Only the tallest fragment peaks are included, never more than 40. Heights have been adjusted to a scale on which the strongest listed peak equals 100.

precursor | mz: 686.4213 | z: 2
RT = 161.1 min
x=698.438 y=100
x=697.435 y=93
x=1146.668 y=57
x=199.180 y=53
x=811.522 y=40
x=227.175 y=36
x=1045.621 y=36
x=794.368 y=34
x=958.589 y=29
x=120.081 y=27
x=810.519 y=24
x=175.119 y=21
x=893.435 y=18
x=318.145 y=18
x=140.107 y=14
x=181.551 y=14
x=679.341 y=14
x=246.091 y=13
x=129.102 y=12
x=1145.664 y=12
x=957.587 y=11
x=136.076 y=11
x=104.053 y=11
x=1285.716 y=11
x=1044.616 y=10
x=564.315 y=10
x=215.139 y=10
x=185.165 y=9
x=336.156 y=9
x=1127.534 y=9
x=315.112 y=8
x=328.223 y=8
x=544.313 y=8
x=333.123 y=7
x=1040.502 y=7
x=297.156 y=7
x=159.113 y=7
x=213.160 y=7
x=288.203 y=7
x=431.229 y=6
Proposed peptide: LLTSFLPAQLLR
Probability correct: 99%
Formula: C65H110N16O16
Precursor error: -0.4 ppm
Matched intensity: 41%
Bond coverage: 7 of 11
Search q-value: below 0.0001
From protein: Amino acid transporter heavy chain SLC3A2 (SLC3A2, P08195)
Protein positions: 440-451
Order not fixed by the main ion series: P7-L10
Interpreted peaks:
120.081	imm(F)
175.119	y1
199.180	a2
227.175	b2
288.203	y2
297.156	PAQ internal
318.145	TSF-H2O internal
328.223	b3
336.156	TSF internal
544.313	b5-H2O
697.435	y6
810.519	y7
957.587	y8
1044.616	y9
1145.664	y10

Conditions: The study's record names Escherichia coli and Homo sapiens. Experimental condition: strain: A549; material: cells; treatment: no fixation; dose: 1 mM labeling reagent; time: 30 min labeling; medium: Ham's F-12K with 10% FBS. Digestion enzyme: trypsin. These are HCD spectra acquired on Orbitrap Eclipse.